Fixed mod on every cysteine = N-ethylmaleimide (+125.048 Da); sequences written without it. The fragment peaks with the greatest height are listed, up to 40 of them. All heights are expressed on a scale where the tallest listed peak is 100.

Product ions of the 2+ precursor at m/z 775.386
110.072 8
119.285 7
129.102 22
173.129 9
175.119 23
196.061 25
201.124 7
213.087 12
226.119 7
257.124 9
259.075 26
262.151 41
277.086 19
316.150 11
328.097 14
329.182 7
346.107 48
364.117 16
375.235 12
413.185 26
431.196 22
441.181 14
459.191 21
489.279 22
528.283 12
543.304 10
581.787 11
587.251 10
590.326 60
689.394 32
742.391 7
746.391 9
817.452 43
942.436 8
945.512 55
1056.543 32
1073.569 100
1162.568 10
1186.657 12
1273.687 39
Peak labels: 175.119 y1 +R, 262.151 y2 +S, 375.235 y3 +I, 489.279 y4 +N, 590.326 y5 +T, 689.394 y6 +V, 817.452 y7 +Q, 945.512 y8 +Q, 1073.569 y9 +Q, 1186.657 y10 +I, 1273.687 y11 +S, 277.086 b2 +EM(+15.99), 364.117 b3 +S, 1056.543 y9-NH3, 528.283 y9-H2O^2+, 213.087 b2-CH4SO, 259.075 b2-H2O, 346.107 b3-H2O, 459.191 b4-H2O, 587.251 b5-H2O, 942.436 b8-H2O, 173.129 internal SI-CO, 201.124 internal SI, 257.124 internal QQ, 329.182 internal SIQ
Candidates, best first:
1. EM(+15.99)SIQQQVTNISR (almost certain, 99%)
Mods: oxidation on M2
Molecular formula: C62H108N20O24S
Share of listed intensity explained: 77%
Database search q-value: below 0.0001
Species: Drosophila melanogaster
Order taken from the database: E1-M2

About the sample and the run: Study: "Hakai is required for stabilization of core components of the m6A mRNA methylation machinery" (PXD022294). The sample was sourced from Drosophila melanogaster. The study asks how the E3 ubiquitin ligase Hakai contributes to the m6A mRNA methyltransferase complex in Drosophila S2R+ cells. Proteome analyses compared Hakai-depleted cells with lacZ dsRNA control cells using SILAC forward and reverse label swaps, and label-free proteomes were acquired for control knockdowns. Experimental condition: strain: S2R+; material: cells; genotype: control knockdown (lacZ dsRNA). For digestion, trypsin was used. Mass spectrometer: Q Exactive Plus. Fragmentation method: HCD.